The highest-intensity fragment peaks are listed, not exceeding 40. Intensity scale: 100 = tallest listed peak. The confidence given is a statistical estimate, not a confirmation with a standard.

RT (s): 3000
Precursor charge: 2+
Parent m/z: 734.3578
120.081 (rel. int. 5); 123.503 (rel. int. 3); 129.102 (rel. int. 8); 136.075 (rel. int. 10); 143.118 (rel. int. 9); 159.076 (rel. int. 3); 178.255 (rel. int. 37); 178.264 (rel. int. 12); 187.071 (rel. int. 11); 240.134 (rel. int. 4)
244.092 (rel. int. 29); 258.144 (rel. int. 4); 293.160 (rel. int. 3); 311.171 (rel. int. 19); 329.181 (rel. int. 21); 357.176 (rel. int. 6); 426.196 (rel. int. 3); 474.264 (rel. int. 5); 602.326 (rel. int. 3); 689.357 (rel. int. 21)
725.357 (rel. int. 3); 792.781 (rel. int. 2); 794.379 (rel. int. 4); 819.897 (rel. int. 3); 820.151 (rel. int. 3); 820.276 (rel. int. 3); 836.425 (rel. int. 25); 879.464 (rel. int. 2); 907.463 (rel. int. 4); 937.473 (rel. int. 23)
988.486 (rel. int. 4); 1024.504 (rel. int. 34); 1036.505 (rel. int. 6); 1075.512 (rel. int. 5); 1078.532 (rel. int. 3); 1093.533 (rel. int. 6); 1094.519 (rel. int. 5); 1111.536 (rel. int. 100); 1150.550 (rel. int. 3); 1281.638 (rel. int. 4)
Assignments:
mz,ion
474.264,y4
602.326,y5
689.357,y6
836.425,y7
937.473,y8
1024.504,y9
1111.536,y10
1281.638,y12
187.071,b2
244.092,b3
357.176,b4
1150.550,b11
1093.533,y10-H2O
1094.519,y10-NH3
426.196,b5-H2O
159.076,a2
329.181,a4
725.357,prec-H2O++
240.134,internal GIS-H2O
258.144,internal GIS
120.081,immonium F
Interpretation: ADGISSTFSQRIEG
Certainty: high, 99%
Next best: none in contention
Formula: C61H98N18O24
Monoisotopic mass: 1466.7001 Da
Mass error: +0.6 ppm
Protein: Integrin alpha-4 (ITGA4, P13612)
Position in protein: 407-420
Neutral mass: 1466.701 Da

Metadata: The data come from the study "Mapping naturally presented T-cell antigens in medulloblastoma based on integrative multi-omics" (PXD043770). Source species: Homo sapiens. The sample: material: brain tumor tissue; clinical group: medulloblastoma; extract: HLA class II immunoprecipitation (Tü39 and L243). Enzyme: none (no digestion step). Acquisition: HCD on Orbitrap Fusion Lumos.